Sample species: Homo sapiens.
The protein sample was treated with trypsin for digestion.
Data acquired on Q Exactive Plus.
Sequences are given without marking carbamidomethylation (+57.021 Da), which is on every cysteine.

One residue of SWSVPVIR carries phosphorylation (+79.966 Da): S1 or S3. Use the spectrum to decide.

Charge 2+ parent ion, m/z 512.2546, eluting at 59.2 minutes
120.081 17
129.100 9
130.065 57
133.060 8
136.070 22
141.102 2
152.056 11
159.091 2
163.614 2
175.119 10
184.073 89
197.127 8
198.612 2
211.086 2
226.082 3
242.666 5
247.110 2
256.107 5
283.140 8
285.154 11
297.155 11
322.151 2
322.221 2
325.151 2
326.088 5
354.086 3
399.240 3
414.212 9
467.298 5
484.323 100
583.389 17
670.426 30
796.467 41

site: S1 | peptide: S[Phospho]WSVPVIR. For b2 at 354.086 and y6 at 670.426, S1 gives a match and placement on S3 gives none.

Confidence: 99%
Peak assignments: 175.119 y1, 484.323 y4, 242.666 y4^2+, 583.389 y5, 670.426 y6, 354.086 b2, 467.298 y4-NH3, 256.107 b2-H3PO4, 326.088 a2, 159.091 imm W